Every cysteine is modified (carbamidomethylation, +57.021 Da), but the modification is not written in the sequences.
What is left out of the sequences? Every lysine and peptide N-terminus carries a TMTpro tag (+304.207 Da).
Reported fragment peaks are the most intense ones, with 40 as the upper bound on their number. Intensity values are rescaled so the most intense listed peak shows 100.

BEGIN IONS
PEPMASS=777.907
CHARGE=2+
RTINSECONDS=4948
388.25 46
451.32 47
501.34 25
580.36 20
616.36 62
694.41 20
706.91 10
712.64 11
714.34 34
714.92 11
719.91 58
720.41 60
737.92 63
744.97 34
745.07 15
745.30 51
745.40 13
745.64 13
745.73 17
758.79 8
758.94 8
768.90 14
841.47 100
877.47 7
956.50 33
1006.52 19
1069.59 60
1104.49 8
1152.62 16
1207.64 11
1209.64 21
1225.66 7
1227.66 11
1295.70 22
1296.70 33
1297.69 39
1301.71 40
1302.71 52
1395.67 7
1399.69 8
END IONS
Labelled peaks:
841.47 → y4
616.36 → b3-H3PO4
1069.59 → y6
451.32 → y1
714.34 → b3
956.50 → y5
501.34 → b2-H3PO4
580.36 → y2
694.41 → y3
1006.52 → b6-H3PO4
768.90 → parent-H2O++
1104.49 → b6
877.47 → b5-H3PO4
Assignment: T[Phospho]LDFNEK
Confidence: very high
Modifications: phosphorylation on T1 | Chemical formula: C54[13C]14H110N11[15N]4O23P | Calculated mass: 1553.7988 Da | Backbone bonds with an ion: 6 of 6 | Protein match: AP2 domain transcription factor, putative (PF3D7_1107800, Q8IIS4) | Protein positions: 306-312 | Measured neutral mass: 1553.799 Da | Order not shown by the fragments: none

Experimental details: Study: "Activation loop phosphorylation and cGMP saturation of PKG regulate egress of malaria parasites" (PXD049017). The biological material was derived from Plasmodium falciparum 3D7. The sample: strain: 3D7; material: schizonts; treatment: compound 2 for 2 h then washout for 15 min; extract: phosphopeptides (SMOAC TiO2 and Fe-NTA), high pH reversed-phase fraction; tmt mix: PKG-GFP control, pkg T695A and pkg T695E lines (rapamycin treated), 3 biological x 2 technical replicates; fraction: 4. The peptides result from digestion with trypsin. The fragmentation method was CID, and the measurements were made on Orbitrap Eclipse.